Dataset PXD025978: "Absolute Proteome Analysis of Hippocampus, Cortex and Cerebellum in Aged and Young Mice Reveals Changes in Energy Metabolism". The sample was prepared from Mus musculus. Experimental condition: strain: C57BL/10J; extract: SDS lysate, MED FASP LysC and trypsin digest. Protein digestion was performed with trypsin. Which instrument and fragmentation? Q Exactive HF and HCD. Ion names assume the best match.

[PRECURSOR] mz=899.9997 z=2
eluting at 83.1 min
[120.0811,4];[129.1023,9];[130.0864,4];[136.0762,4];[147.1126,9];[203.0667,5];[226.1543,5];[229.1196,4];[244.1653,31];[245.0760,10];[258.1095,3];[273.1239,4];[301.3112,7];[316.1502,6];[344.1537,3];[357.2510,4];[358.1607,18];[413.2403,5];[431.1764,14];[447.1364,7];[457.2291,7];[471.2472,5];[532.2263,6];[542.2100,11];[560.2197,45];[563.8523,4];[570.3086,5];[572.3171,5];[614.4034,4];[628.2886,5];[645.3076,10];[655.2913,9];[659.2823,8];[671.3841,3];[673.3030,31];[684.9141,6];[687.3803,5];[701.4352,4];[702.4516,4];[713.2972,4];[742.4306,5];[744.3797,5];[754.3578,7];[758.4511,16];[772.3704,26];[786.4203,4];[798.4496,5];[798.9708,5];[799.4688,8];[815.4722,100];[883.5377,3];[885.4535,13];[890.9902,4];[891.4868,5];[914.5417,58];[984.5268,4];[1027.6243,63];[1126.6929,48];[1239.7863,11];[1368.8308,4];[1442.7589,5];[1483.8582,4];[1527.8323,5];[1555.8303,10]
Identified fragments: 147.1126 y1 +K; 244.1653 y2 +P; 357.2510 y3 +I; 614.4034 y5 +TR; 701.4352 y6 +S; 758.4511 y7 +G; 815.4722 y8 +G; 914.5417 y9 +V; 1027.6243 y10 +L; 1126.6929 y11 +V; 563.8523 y11(2+); 1239.7863 y12 +I; 1368.8308 y13 +E; 684.9141 y13(2+); 1483.8582 y14 +D; 742.4306 y14(2+); 798.9708 y15(2+) +I; 203.0667 b2 +SD; 316.1502 b3 +I; 431.1764 b4 +D; 560.2197 b5 +E; 673.3030 b6 +I; 772.3704 b7 +V; 885.4535 b8 +L; 984.5268 b9 +V; 1442.7589 b14; 1555.8303 b15 +I; 129.1023 y1-H2O; 130.0864 y1-NH3; 226.1543 y2-H2O; 798.4496 y8-NH3; 542.2100 b5-H2O; 655.2913 b6-H2O; 754.3578 b7-H2O; 532.2263 a5; 645.3076 a6; 744.3797 a7; 1527.8323 a15; 890.9902 precursor-H2O(2+); 891.4868 precursor-NH3(2+); 229.1196 internal DI; 245.0760 internal DE; 358.1607 internal IDE; 457.2291 internal DEIV; 471.2472 internal IDEI; 799.4688 y15(2+) M+1
What it could be:
- SDIDEIVLVGGSTRIPK (very strong)
Modified residues: none
Elemental formula: C78H135N21O27
Monoisotopic mass: 1797.9836 Da
Mass error: +0.7 ppm
Intensity explained: 89%
Protein: Endoplasmic reticulum chaperone BiP (Hspa5, P20029)
Location: 355-371
Protein's organism: Mus musculus
Precursor neutral mass: 1797.985 Da